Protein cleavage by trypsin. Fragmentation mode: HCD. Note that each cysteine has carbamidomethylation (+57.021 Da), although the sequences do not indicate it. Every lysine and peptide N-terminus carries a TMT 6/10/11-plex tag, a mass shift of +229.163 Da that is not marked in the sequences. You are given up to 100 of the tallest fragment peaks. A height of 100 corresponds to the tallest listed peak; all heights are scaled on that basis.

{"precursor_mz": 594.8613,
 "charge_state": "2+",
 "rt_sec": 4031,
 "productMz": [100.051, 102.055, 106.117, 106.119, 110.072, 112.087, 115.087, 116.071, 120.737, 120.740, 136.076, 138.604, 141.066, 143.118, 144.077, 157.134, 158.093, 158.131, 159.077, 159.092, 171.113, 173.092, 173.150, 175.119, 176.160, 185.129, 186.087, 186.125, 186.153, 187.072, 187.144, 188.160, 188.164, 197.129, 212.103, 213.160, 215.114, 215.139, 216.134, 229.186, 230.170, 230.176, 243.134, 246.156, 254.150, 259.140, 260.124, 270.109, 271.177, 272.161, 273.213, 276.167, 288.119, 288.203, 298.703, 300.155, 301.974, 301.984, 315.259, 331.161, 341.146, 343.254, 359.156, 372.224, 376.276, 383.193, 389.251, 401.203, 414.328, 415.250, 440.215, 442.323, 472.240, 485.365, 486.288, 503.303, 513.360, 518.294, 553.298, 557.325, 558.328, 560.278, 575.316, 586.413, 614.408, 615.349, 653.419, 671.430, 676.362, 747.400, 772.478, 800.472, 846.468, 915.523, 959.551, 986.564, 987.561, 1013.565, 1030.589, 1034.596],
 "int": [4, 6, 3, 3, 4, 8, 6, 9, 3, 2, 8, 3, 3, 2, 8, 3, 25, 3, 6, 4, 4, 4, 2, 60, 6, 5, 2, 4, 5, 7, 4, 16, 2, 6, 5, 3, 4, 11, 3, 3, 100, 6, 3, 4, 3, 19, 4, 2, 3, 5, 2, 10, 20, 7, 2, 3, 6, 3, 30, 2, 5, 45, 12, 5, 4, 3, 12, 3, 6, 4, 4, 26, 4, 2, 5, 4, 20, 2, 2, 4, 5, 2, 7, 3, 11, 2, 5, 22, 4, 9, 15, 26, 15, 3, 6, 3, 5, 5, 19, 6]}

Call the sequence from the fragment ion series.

At charge 2+, a precursor m/z of 594.8613 gives a neutral mass of 1187.708 Da.

y series | from C-terminus | start H2O + H+ (19.018):
y1 175.119: +156.101 = R
y2 276.167: +101.048 = T
y3 389.251: +113.084 = L/I
y4 518.294: +129.043 = E
y5 575.316: +57.022 = G
y6 676.362: +101.046 = T
y7 747.400: +71.038 = A
y8 846.468: +99.068 = V
Mass difference, last y ion to MH+: 342.25 = L/I with the terminal +229.16

Starting from a proton (1.007), the b series reads from the N-terminus:
b1 343.254: +342.247 = L/I with the terminal +229.16
b2 442.323: +99.069 = V
b3 513.360: +71.037 = A
b4 614.408: +101.048 = T
b5 671.430: +57.022 = G
b6 800.472: +129.042 = E
Taking water and the last b ion from MH+ leaves 370.23 = a stretch that the mass alone does not identify

The peptide in the match is LVATGEITR, at 1187.708 Da by calculation. The ladders do not distinguish L from I.

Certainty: 0.99
Peak identities:
E immonium: 102.055
R-NH3 immonium: 112.087
int TG-H2O: 141.066
int VA-CO: 143.118
y1-NH3: 158.093
int TG: 159.077
int VA: 171.113
int AT: 173.092
y1: 175.119
int GE: 187.072
int IT-CO: 187.144
int IT-H2O: 197.129
int IT: 215.139
intact tag: 230.170
int EI: 243.134
int VAT-H2O: 254.150
y2-NH3: 259.140
int TGE-H2O: 270.109
int VAT: 272.161
y2: 276.167
int TGE: 288.119
int GEI: 300.155
a1: 315.259
b1: 343.254
int ATGE: 359.156
y3-NH3: 372.224
y3: 389.251
int TGEI: 401.203
a2: 414.328
b2: 442.323
a3: 485.365
b3: 513.360
y4: 518.294
y5: 575.316
a4: 586.413
b4: 614.408
b5-H2O: 653.419
b5: 671.430
y6: 676.362
y7: 747.400
a6: 772.478
b6: 800.472
y8: 846.468